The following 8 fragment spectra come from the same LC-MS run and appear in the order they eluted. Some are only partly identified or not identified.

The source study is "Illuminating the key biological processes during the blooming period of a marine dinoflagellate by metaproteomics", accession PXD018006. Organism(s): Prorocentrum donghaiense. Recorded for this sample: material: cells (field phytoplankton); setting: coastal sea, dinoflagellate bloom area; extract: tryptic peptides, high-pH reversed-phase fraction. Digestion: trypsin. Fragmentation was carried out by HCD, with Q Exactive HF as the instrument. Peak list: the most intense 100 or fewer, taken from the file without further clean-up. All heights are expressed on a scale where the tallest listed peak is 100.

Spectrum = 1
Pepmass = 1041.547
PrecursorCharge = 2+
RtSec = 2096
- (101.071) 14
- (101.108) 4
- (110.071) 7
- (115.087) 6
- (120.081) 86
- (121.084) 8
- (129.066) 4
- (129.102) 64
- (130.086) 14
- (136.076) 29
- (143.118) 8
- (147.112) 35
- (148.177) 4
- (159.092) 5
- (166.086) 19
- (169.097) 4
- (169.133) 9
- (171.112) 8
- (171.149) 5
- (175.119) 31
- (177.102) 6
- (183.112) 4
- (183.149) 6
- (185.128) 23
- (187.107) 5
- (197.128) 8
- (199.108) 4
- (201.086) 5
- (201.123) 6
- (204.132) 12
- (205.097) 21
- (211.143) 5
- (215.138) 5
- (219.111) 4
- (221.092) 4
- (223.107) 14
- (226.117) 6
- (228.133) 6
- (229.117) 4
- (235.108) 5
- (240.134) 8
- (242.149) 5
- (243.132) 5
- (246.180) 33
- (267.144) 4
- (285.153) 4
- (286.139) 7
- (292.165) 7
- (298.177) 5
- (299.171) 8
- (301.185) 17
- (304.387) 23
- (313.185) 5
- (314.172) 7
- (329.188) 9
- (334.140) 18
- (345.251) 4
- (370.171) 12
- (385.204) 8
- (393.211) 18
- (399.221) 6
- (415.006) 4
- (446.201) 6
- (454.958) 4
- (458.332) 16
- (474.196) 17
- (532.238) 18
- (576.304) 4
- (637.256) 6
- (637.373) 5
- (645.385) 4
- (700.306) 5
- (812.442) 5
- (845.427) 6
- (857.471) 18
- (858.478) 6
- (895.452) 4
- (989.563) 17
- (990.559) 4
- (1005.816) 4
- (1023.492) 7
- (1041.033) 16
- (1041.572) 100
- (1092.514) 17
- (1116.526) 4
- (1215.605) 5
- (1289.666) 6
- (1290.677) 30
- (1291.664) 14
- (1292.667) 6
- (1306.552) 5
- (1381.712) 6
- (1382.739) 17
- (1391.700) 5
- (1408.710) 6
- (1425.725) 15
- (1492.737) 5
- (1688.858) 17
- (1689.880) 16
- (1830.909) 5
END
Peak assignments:
* 147.11 = y1
* 246.18 = y2
* 345.25 = y3
* 458.33 = y4
* 989.56 = y9
* 1391.70 = y13
* 1492.74 = y14
* 1688.86 = y16
* 895.45 = y17++
* 292.17 = b2
* 393.21 = b3
* 1092.51 = b10
* 129.10 = y1-H2O
* 130.09 = y1-NH3
* 101.11 = a1
* 1041.03 = p++
* 298.18 = int TPV
* 399.22 = int TPVT
* 532.24 = int PGYVD
* 136.08 = imm Y
* 990.56 = y9 isotope
Leading candidate: KYTPVTGDETPGYVDLVVK isolated at M+1 (firm)
Cleavages seen: 9 of 18
Protein match: Cytochrome-b5 reductase (PCOR1329_LOCUS68034, A0ABN9WN12)
Position in protein: 6-24

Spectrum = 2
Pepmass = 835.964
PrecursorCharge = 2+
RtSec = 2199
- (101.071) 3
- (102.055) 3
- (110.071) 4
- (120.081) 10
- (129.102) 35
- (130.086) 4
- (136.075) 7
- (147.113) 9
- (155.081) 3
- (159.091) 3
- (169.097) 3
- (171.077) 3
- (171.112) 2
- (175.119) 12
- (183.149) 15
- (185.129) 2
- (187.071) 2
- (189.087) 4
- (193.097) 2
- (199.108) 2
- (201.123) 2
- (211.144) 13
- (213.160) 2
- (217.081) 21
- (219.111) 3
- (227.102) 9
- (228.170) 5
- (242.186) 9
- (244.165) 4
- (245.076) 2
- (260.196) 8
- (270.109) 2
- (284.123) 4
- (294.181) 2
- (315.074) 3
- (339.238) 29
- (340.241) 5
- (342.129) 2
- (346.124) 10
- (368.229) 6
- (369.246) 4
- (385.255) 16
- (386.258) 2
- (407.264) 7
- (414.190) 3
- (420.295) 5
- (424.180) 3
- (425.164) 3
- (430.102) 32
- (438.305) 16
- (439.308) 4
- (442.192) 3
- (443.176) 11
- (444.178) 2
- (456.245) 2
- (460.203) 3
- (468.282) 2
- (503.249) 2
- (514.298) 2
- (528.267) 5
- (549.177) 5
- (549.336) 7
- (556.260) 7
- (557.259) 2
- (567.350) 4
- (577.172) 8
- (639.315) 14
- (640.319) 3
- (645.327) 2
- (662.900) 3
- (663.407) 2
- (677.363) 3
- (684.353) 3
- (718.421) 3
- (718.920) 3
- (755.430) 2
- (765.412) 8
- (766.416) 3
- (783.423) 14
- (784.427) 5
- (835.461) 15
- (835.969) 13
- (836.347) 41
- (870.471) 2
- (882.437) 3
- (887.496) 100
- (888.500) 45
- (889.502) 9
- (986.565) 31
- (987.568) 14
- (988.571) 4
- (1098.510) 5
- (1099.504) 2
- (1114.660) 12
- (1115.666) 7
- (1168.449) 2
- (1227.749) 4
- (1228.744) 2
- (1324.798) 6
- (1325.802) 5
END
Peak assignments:
* 175.12 = y1
* 385.26 = y3
* 514.30 = y4
* 677.36 = y5
* 887.50 = y7
* 986.57 = y8
* 1114.66 = y9
* 1227.75 = y10
* 1324.80 = y11
* 662.90 = y11++
* 217.08 = b2
* 346.12 = b3
* 443.18 = b4
* 556.26 = b5
* 684.35 = b6
* 783.42 = b7
* 368.23 = y3-NH3
* 870.47 = y7-NH3
* 718.42 = y12-H2O++
* 425.16 = b4-H2O
* 765.41 = b7-H2O
* 189.09 = a2
* 528.27 = a5
* 755.43 = a7
* 835.46 = p++
* 183.15 = int PL-CO
* 199.11 = int EP-CO
* 211.14 = int PL
* 227.10 = int EP
* 228.17 = int KV
* 242.19 = int LK
* 245.08 = int DE
* 339.24 = int PLK
* 342.13 = int DEP
* 438.31 = int PLKV
* 468.28 = int EPLK
* 503.25 = int PIYE
* 102.06 = imm E
* 136.08 = imm Y
* 340.24 = int PLK isotope
* 386.26 = y3 isotope
* 439.31 = int PLKV isotope
* 444.18 = b4 isotope
* 557.26 = b5 isotope
* 663.41 = y11++ isotope
* 718.92 = y12-H2O++ isotope
* 766.42 = b7-H2O isotope
* 784.43 = b7 isotope
* 835.97 = p++ isotope
* 888.50 = y7 isotope
* 889.50 = y7 2nd isotope
* 987.57 = y8 isotope
* 988.57 = y8 2nd isotope
* 1115.67 = y9 isotope
* 1228.74 = y10 isotope
* 1325.80 = y11 isotope
Leading candidate: TDEPLKVPIYEPLR isolated at M+1 (firm)
Cleavages seen: 10 of 13
Protein match: Uncharacterized protein (PCOR1329_LOCUS11967, A0ABN9QKM5)
Position in protein: 175-188

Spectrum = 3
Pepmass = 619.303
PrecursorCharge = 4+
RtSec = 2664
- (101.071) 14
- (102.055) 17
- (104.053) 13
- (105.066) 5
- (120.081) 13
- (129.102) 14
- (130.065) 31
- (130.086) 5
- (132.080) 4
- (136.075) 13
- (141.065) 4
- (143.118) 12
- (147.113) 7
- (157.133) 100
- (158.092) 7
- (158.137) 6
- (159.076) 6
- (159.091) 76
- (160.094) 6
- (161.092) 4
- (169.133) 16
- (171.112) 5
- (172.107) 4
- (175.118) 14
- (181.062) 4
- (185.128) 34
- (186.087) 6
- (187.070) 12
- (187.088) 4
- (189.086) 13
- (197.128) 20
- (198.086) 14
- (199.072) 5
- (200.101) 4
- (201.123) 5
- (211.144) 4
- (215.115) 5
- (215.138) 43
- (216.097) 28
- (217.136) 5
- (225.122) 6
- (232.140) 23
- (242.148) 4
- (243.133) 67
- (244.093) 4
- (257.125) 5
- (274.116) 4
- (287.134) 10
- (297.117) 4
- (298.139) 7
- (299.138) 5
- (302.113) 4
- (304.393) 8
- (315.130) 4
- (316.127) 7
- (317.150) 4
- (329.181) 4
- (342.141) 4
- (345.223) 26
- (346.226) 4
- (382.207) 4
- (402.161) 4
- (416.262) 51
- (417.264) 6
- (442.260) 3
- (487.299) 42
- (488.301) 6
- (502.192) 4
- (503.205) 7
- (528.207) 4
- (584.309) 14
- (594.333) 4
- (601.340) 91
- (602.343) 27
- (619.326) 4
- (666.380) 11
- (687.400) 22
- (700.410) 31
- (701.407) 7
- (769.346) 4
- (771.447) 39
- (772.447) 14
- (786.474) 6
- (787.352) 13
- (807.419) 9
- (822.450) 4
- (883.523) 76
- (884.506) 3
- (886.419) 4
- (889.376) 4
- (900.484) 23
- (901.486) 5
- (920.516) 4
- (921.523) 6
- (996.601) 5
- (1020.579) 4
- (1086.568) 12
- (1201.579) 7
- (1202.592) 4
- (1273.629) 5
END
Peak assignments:
* 175.12 = y1
* 232.14 = y2
* 345.22 = y3
* 416.26 = y4
* 487.30 = y5
* 601.34 = y6
* 700.41 = y7
* 771.45 = y8
* 900.48 = y9
* 1086.57 = y10
* 1201.58 = y11
* 185.13 = b2
* 242.15 = b3
* 329.18 = b4
* 787.35 = b10
* 886.42 = b11
* 158.09 = y1-NH3
* 215.12 = y2-NH3
* 584.31 = y6-NH3
* 382.21 = b5-H2O
* 769.35 = b10-H2O
* 157.13 = a2
* 141.07 = int SA-H2O
* 143.12 = int IG-CO
* 159.08 = int SA
* 161.09 = int TS-CO
* 171.11 = int IG
* 172.11 = int QA-CO
* 186.09 = int NA
* 187.07 = int AN[Deamidated]
* 189.09 = int TS
* 198.09 = int SQ-H2O
* 200.10 = int QA
* 201.12 = int VT
* 216.10 = int SQ
* 244.09 = int GAN[Deamidated]
* 257.13 = int NAA
* 274.12 = int DW-CO
* 287.13 = int SQA
* 302.11 = int DW
* 315.13 = int QAD
* 316.13 = int WE
* 402.16 = int SQAD
* 502.19 = int ADWE
* 101.07 = imm Q
* 102.06 = imm E
* 159.09 = imm W
* 158.14 = a2 isotope
* 160.09 = imm W isotope
* 346.23 = y3 isotope
* 417.26 = y4 isotope
* 488.30 = y5 isotope
* 602.34 = y6 isotope
* 701.41 = y7 isotope
* 772.45 = y8 isotope
* 901.49 = y9 isotope
* 1202.59 = y11 isotope
Leading candidate: AIGSASGAN[Deamidated]GVTSQADWEAVNAALGR (good)
Cleavages seen: 16 of 25
Protein match: Peridinin-chlorophyll a-binding protein (PCP, A0A2U8YM09)
Position in protein: 122-147

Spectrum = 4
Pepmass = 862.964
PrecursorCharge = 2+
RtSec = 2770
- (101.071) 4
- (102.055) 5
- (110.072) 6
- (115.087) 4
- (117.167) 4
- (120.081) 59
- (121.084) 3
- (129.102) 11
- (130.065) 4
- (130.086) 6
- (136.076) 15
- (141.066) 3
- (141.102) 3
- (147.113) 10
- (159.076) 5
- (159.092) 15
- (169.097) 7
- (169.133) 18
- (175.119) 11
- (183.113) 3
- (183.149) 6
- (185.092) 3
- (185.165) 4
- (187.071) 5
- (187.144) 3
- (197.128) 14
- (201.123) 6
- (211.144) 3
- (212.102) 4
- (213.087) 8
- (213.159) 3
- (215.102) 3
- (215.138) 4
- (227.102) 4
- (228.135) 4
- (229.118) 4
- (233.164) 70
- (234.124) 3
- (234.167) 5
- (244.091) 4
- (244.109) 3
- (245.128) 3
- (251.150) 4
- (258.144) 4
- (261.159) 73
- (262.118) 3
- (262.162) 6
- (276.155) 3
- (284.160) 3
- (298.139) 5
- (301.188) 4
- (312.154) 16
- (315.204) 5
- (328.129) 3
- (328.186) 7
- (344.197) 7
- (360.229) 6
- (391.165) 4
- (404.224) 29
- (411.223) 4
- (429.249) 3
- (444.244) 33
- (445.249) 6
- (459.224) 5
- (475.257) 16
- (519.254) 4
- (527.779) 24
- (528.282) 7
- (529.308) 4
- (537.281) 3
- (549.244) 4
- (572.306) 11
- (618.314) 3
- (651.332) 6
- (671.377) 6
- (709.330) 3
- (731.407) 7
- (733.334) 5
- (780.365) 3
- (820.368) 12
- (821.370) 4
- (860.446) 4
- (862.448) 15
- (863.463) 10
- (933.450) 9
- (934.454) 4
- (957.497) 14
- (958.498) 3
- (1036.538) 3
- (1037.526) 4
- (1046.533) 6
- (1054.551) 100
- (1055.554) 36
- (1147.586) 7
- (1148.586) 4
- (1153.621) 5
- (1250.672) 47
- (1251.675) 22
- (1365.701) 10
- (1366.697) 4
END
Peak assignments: no ion series assigned
Leading candidate: no reliable match

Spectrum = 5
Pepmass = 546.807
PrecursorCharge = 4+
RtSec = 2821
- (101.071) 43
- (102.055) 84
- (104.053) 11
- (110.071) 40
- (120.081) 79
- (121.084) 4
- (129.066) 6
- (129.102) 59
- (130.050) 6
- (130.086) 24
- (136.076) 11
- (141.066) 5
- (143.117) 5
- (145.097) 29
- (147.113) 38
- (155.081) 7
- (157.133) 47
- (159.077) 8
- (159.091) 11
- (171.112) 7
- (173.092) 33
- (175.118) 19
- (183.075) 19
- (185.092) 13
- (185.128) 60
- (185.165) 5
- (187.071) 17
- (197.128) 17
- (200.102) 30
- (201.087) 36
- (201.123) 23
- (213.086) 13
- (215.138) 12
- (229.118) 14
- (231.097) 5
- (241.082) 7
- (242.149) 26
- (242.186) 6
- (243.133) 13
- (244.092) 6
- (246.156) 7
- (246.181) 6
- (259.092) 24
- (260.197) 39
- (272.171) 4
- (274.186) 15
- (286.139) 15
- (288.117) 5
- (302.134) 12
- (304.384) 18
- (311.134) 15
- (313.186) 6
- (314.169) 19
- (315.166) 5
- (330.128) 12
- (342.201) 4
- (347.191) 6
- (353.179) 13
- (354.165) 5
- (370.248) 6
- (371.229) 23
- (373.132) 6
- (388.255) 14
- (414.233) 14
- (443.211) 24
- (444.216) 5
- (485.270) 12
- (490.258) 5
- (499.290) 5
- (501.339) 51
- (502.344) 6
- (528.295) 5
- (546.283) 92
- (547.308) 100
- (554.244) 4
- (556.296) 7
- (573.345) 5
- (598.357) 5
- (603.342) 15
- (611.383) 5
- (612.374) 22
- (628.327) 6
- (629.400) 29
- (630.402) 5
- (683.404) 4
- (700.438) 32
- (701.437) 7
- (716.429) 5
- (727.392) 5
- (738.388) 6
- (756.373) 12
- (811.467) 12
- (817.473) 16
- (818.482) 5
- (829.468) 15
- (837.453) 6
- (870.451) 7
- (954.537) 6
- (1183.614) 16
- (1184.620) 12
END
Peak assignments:
* 147.11 = y1
* 260.20 = y2
* 388.26 = y3
* 501.34 = y4
* 629.40 = y5
* 700.44 = y6
* 829.47 = y7
* 185.13 = b2
* 314.17 = b3
* 443.21 = b4
* 556.30 = b5
* 756.37 = b7
* 499.29 = b9++
* 1183.61 = b11
* 129.10 = y1-H2O
* 130.09 = y1-NH3
* 242.19 = y2-H2O
* 370.25 = y3-H2O
* 371.23 = y3-NH3
* 612.37 = y5-NH3
* 683.40 = y6-NH3
* 342.20 = y6-NH3++
* 811.47 = y7-H2O
* 157.13 = a2
* 286.14 = int GEV
* 313.19 = int AQL
* 315.17 = int KGE
* 330.13 = int AEE
* 414.23 = int KGEV
* 101.07 = imm Q
* 102.06 = imm E
* 444.22 = b4 isotope
* 502.34 = y4 isotope
* 630.40 = y5 isotope
* 701.44 = y6 isotope
* 1184.62 = b11 isotope
Leading candidate: LAEEIEALKGEVAEAQLQLK isolated at M+2 (firm)
Cleavages seen: 14 of 19
Protein match: Uncharacterized protein (PCOR1329_LOCUS13468, A0ABN9QP73)
Position in protein: 421-440

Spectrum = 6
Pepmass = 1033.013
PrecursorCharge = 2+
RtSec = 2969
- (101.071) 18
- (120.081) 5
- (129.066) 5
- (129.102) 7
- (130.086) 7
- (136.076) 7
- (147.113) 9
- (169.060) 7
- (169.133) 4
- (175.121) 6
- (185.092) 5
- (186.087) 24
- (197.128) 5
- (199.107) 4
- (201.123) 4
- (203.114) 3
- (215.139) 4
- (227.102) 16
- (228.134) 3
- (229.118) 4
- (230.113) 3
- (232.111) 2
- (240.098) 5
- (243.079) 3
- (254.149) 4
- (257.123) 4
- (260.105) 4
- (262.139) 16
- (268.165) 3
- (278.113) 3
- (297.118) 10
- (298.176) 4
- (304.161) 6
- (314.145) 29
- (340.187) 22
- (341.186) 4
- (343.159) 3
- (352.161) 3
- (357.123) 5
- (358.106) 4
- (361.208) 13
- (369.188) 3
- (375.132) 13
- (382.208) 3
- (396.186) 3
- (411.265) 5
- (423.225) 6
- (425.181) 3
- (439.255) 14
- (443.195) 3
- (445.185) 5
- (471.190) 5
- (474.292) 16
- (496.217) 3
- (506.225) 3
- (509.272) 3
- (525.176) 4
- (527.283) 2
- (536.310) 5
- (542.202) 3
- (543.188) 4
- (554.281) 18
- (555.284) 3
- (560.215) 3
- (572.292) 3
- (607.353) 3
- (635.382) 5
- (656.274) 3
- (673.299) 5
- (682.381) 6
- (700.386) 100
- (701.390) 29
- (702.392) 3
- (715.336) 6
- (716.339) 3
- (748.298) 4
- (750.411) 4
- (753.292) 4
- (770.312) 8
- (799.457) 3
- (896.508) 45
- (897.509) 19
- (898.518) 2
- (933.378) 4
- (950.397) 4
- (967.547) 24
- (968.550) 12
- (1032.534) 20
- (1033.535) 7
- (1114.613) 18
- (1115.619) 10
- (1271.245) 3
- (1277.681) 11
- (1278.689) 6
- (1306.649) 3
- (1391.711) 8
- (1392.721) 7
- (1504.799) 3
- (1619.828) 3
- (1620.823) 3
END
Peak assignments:
* 147.11 = y1
* 262.14 = y2
* 361.21 = y3
* 474.29 = y4
* 700.39 = y6
* 799.46 = y7
* 896.51 = y8
* 967.55 = y9
* 1114.61 = y10
* 1277.68 = y11
* 1391.71 = y12
* 1504.80 = y13
* 1619.83 = y14
* 186.09 = b2
* 314.15 = b3
* 445.19 = b4
* 560.22 = b5
* 673.30 = b6
* 950.40 = b8
* 129.10 = y1-H2O
* 130.09 = y1-NH3
* 682.38 = y6-H2O
* 169.06 = b2-NH3
* 297.12 = b3-NH3
* 542.20 = b5-H2O
* 543.19 = b5-NH3
* 656.27 = b6-NH3
* 770.31 = b7-NH3
* 933.38 = b8-NH3
* 169.13 = int PV-CO
* 197.13 = int PV
* 199.11 = int PE-CO
* 201.12 = int DL-CO
* 227.10 = int PE
* 228.13 = int LN
* 229.12 = int DL
* 232.11 = int QM-CO
* 257.12 = int QQ
* 260.11 = int QM
* 268.17 = int APV
* 278.11 = int NY
* 340.19 = int PEL
* 343.16 = int DLN
* 375.13 = int QMD
* 423.23 = int PVPE
* 425.18 = int NYF
* 439.26 = int VPEL
* 496.22 = int NYFA
* 506.23 = int DLNY
* 536.31 = int PVPEL
* 554.28 = int PELVD
* 101.07 = imm Q
* 120.08 = imm F
* 136.08 = imm Y
* 555.28 = int PELVD isotope
* 701.39 = y6 isotope
* 702.39 = y6 2nd isotope
* 897.51 = y8 isotope
* 898.52 = y8 2nd isotope
* 968.55 = y9 isotope
* 1115.62 = y10 isotope
* 1278.69 = y11 isotope
* 1392.72 = y12 isotope
* 1620.82 = y14 isotope
Leading candidate: GQQMDLNYFAPVPELVDK isolated at M+1 (firm)
Cleavages seen: 15 of 17

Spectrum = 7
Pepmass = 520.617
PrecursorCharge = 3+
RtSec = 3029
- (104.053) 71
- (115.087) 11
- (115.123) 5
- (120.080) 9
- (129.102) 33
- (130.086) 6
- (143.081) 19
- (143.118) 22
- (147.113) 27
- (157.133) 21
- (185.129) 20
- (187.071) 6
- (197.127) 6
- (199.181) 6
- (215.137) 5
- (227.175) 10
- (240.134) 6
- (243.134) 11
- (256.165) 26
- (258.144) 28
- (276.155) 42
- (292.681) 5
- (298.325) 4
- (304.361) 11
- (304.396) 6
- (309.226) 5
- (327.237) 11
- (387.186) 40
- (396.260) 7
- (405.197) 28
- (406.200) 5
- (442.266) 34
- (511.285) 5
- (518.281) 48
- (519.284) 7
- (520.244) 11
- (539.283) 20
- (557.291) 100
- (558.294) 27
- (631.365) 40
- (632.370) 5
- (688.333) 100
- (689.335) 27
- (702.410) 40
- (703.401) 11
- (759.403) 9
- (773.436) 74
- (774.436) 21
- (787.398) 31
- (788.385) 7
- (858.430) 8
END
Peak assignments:
* 147.11 = y1
* 276.16 = y2
* 405.20 = y3
* 518.28 = y4
* 631.37 = y5
* 702.41 = y6
* 773.44 = y7
* 327.24 = b3
* 442.27 = b4
* 557.29 = b5
* 688.33 = b6
* 787.40 = b7
* 858.43 = b8
* 129.10 = y1-H2O
* 130.09 = y1-NH3
* 258.14 = y2-H2O
* 387.19 = y3-H2O
* 197.13 = b2-NH3
* 309.23 = b3-H2O
* 539.28 = b5-H2O
* 115.12 = a1
* 759.40 = a7
* 115.09 = int AA-CO
* 143.08 = int AA
* 157.13 = int AI-CO
* 185.13 = int AI
* 199.18 = int LL-CO
* 215.14 = int LE-CO
* 227.18 = int LL
* 243.13 = int LE
* 256.17 = int AAL
* 104.05 = imm M
* 406.20 = y3 isotope
* 519.28 = y4 isotope
* 558.29 = b5 isotope
* 632.37 = y5 isotope
* 689.34 = b6 isotope
* 774.44 = y7 isotope
Leading candidate: K[Methyl]AIDDMVAALLEEK (good)
Cleavages seen: 11 of 13
Protein match: Uncharacterized protein (PCOR1329_LOCUS51780, A0ABN9UWM6)
Position in protein: 76-89

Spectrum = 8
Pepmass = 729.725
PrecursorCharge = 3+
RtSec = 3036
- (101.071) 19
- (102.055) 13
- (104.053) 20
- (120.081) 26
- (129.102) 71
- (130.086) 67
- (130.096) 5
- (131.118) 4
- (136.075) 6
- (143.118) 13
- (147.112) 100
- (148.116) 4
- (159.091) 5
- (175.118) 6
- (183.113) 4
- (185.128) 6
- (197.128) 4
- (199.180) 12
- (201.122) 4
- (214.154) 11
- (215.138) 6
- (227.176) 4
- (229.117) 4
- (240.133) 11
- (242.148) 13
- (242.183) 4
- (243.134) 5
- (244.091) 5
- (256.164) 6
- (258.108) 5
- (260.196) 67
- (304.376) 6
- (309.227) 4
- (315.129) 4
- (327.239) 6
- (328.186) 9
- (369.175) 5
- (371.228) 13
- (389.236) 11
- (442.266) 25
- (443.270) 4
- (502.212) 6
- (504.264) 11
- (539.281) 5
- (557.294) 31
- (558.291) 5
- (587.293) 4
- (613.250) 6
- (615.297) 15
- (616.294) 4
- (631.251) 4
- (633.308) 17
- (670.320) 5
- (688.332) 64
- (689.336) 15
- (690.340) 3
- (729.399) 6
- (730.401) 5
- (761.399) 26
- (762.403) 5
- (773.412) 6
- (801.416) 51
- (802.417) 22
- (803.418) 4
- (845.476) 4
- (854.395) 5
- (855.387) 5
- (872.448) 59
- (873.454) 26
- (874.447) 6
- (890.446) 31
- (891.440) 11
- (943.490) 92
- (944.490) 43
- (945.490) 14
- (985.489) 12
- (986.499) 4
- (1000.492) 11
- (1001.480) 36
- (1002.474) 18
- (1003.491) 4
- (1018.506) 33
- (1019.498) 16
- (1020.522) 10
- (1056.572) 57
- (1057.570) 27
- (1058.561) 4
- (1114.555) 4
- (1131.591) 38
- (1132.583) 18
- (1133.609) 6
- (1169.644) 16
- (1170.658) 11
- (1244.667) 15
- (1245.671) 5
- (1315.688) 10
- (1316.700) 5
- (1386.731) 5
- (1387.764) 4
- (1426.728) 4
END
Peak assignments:
* 147.11 = y1
* 260.20 = y2
* 389.24 = y3
* 504.26 = y4
* 633.31 = y5
* 761.40 = y6
* 890.45 = y7
* 1018.51 = y8
* 1131.59 = y9
* 1244.67 = y10
* 1386.73 = y12
* 214.15 = b2
* 327.24 = b3
* 442.27 = b4
* 557.29 = b5
* 688.33 = b6
* 801.42 = b7
* 872.45 = b8
* 943.49 = b9
* 1056.57 = b10
* 1169.64 = b11
* 129.10 = y1-H2O
* 130.09 = y1-NH3
* 371.23 = y3-H2O
* 615.30 = y5-H2O
* 1000.49 = y8-H2O
* 1001.48 = y8-NH3
* 1114.56 = y9-NH3
* 197.13 = b2-NH3
* 309.23 = b3-H2O
* 539.28 = b5-H2O
* 670.32 = b6-H2O
* 185.13 = int AI
* 199.18 = int LL-CO
* 201.12 = int ID-CO
* 215.14 = int EI-CO
* 227.18 = int LL
* 229.12 = int ID
* 242.15 = int LQ
* 243.13 = int EI
* 256.16 = int IAA
* 258.11 = int QE
* 502.21 = int EKED
* 101.07 = imm Q
* 102.06 = imm E
* 104.05 = imm M
* 148.12 = y1 isotope
* 443.27 = b4 isotope
* 689.34 = b6 isotope
* 690.34 = b6 2nd isotope
* 762.40 = y6 isotope
* 802.42 = b7 isotope
* 803.42 = b7 2nd isotope
* 873.45 = b8 isotope
* 944.49 = b9 isotope
* 945.49 = b9 2nd isotope
* 1057.57 = b10 isotope
* 1245.67 = y10 isotope
Leading candidate: K[Methyl]AIDDMIAALLQEKEDEIK (good)
Cleavages seen: 17 of 18
Protein match: Uncharacterized protein (PCOR1329_LOCUS7993, A0ABN9Q5C0)
Position in protein: 419-437